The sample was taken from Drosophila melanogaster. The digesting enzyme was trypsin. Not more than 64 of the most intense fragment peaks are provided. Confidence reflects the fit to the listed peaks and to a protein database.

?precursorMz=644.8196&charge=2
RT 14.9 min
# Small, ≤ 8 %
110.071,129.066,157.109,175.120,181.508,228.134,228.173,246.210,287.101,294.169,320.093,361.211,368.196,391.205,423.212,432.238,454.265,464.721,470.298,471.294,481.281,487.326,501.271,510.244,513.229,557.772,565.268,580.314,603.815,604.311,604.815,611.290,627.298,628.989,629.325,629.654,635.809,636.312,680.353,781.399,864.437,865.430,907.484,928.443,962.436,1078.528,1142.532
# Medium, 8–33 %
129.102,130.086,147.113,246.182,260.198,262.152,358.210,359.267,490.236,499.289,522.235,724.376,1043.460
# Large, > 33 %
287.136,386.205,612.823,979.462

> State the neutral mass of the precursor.
Applying (m/z − 1.00728) × 2 yields 1287.625 Da.

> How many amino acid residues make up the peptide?
Residue count: 11.

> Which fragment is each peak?
147.113: y1+ +K | 246.182: y2+ +V | 361.211: y3+ +D | 565.268: y5+ +GM[+15.9949] | 294.169: b2+ +RH | 423.212: b3+ +E | 510.244: b4+ +S | 611.290: b5+ +T | 724.376: b6+ +L | 781.399: b7+ +G | 391.205: b7++ | 928.443: b8+ +M[+15.9949] | 464.721: b8++ | 1043.460: b9+ +D | 522.235: b9++ | 1142.532: b10+ +V | 129.102: y1-H2O+ | 130.086: y1-NH3+ | 228.173: y2-H2O+ | 490.236: y4-H2O+ | 501.271: y5-CH4SO+ | 864.437: b8-CH4SO+ | 979.462: b9-CH4SO+ | 513.229: b9-H2O++ | 1078.528: b10-CH4SO+ | 612.823: p-CH4SO++ | 636.312: p-NH3++ | 320.093: internal GM[+15.9949]D | 110.071: H immonium

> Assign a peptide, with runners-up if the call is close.
#1 RHESTLGM[+15.9949]DVK | 99%